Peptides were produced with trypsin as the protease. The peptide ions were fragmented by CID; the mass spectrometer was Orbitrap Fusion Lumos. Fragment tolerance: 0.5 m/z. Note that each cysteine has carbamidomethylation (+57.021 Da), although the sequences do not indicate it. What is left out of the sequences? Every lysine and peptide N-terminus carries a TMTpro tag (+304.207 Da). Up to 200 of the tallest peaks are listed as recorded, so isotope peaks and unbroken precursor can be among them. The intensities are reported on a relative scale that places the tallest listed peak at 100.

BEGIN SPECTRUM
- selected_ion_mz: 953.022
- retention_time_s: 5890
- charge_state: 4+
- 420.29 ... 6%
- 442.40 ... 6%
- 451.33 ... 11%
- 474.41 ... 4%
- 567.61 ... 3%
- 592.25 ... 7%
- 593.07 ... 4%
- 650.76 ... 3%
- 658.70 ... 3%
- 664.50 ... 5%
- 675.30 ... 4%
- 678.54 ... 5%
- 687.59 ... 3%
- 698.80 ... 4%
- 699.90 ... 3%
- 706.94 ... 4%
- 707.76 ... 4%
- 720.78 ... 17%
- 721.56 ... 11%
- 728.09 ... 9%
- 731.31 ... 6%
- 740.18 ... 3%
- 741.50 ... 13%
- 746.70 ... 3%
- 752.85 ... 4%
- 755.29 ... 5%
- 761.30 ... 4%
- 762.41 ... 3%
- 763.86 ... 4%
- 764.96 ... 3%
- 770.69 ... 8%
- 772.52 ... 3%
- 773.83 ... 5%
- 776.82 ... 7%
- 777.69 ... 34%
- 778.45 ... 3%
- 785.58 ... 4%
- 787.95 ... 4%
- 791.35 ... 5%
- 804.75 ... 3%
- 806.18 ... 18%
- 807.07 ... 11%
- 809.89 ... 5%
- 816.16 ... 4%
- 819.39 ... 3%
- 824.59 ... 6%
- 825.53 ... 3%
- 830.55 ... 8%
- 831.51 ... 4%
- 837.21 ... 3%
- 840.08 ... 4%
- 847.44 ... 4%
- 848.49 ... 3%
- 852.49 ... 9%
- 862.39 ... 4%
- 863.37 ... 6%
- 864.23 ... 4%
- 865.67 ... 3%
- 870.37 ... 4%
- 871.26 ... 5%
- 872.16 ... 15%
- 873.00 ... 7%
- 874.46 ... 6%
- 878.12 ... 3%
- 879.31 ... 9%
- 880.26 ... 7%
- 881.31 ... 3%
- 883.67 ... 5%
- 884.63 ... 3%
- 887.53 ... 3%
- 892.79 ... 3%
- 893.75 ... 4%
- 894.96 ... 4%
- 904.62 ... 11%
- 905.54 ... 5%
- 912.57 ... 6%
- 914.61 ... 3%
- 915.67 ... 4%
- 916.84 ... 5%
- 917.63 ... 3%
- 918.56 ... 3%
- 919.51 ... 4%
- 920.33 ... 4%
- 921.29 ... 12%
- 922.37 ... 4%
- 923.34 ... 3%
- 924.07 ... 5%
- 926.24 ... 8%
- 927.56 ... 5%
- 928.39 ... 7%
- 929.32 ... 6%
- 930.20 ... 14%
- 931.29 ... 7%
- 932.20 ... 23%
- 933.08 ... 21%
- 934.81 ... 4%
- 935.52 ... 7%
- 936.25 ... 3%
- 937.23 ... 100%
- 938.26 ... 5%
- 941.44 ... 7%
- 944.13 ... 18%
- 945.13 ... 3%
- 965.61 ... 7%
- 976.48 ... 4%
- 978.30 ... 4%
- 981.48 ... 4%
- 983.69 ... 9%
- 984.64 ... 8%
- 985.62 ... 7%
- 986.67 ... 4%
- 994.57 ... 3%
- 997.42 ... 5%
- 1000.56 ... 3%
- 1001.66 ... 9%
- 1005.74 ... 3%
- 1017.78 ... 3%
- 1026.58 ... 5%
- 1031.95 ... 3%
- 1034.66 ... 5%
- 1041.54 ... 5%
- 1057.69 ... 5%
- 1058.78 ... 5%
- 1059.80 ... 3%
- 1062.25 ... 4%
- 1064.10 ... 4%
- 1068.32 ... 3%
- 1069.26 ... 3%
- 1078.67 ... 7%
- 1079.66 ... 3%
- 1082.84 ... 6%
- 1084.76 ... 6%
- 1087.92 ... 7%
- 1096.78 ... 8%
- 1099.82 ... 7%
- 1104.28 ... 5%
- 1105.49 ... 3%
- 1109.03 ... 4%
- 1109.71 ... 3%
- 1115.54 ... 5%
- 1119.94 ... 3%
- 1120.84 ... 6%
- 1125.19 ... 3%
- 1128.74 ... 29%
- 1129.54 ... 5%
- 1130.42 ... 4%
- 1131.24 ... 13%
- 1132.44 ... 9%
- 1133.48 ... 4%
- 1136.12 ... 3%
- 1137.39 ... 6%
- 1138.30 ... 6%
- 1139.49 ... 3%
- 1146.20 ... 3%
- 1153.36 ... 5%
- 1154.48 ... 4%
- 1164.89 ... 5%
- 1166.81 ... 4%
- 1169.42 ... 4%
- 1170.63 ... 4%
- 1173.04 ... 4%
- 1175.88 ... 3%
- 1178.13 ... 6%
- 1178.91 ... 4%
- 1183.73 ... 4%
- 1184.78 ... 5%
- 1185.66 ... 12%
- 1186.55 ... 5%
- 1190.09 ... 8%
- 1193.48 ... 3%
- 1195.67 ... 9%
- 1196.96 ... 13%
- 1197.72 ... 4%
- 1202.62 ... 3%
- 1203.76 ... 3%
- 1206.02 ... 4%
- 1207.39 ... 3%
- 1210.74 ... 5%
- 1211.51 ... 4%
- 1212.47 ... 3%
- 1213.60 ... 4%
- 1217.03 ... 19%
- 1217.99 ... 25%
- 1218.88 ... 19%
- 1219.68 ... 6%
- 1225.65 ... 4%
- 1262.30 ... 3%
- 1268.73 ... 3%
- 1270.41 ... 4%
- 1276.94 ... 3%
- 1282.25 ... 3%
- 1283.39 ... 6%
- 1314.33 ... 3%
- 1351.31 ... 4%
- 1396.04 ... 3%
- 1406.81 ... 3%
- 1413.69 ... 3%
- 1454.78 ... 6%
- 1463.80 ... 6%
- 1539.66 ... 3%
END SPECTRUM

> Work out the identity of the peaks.
420.29 b1, 451.33 y1, 720.78 b8++, 777.69 b9++, 806.18 b10++, 852.49 b2, 879.31 b11++, 883.67 y2, 884.63 y2 iso1, 904.62 y10++, 944.13 b12++, 1001.66 b13++, 1128.74 y14++, 1183.73 b5

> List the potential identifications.
DKPAYSGLLGFEDNFSSM[Oxidation]NLDKK
Match probability: 0.99